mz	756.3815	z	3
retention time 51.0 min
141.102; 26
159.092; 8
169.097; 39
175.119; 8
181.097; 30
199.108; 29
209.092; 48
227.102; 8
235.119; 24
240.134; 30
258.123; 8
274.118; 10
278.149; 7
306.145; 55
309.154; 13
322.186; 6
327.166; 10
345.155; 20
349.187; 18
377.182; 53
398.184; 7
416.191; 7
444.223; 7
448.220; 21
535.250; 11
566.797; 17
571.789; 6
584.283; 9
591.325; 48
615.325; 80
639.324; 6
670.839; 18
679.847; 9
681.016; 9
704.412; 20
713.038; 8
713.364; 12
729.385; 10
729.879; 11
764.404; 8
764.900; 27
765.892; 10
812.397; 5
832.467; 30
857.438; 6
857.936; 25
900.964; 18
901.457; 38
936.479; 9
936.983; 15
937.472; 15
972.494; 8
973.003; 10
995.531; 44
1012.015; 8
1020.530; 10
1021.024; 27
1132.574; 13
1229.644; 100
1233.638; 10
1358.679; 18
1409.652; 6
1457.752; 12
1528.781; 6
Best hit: EPPAASWAVQ[Deamidated]PHYQLPTAFR
Chance of being right: 0.99
Modified residues: deamidation on Q10
Share of listed intensity explained: 84%
Bond coverage: 17 of 19
Taxon: Homo sapiens
Measured neutral mass: 2266.123 Da
Marked peaks:
141.102; 26 (internal-PA-CO)
159.092; 8 (Imm-W)
169.097; 39 (internal-PA)
175.119; 8 (y1)
181.097; 30 (unassigned)
199.108; 29 (a2)
209.092; 48 (b2-H2O)
227.102; 8 (b2)
235.119; 24 (internal-PH)
240.134; 30 (internal-PAA)
258.123; 8 (internal-WA)
274.118; 10 (internal-SW)
278.149; 7 (unassigned)
306.145; 55 (b3-H2O)
309.154; 13 (unassigned)
322.186; 6 (y2)
327.166; 10 (internal-PAAS)
345.155; 20 (internal-ASW)
349.187; 18 (unassigned)
377.182; 53 (b4-H2O)
398.184; 7 (internal-PHY)
416.191; 7 (internal-AASW)
444.223; 7 (internal-SWAV)
448.220; 21 (b5-H2O)
535.250; 11 (b6-H2O)
566.797; 17 (y9^2)
571.789; 6 (unassigned)
584.283; 9 (internal-PAASWA)
591.325; 48 (y5)
615.325; 80 (y10^2)
639.324; 6 (internal-PHYQL)
670.839; 18 (y11-H2O^2)
679.847; 9 (y11^2)
681.016; 9 (y18^3)
704.412; 20 (y6)
713.038; 8 (unassigned)
713.364; 12 (y19^3)
729.385; 10 (y12^2)
729.879; 11 (unassigned)
764.404; 8 (unassigned)
764.900; 27 (y13^2)
765.892; 10 (unassigned)
812.397; 5 (unassigned)
832.467; 30 (y7)
857.438; 6 (unassigned)
857.936; 25 (y14^2)
900.964; 18 (unassigned)
901.457; 38 (y15^2)
936.479; 9 (unassigned)
936.983; 15 (y16^2)
937.472; 15 (unassigned)
972.494; 8 (y17^2)
973.003; 10 (y17^2 isotope)
995.531; 44 (y8)
1012.015; 8 (y18-H2O^2)
1020.530; 10 (unassigned)
1021.024; 27 (y18^2)
1132.574; 13 (unassigned)
1229.644; 100 (y10)
1233.638; 10 (unassigned)
1358.679; 18 (y11)
1409.652; 6 (unassigned)
1457.752; 12 (y12)
1528.781; 6 (y13)

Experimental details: The sample derives from Homo sapiens. Proteolysis was carried out with trypsin. Precursor fragmentation: HCD.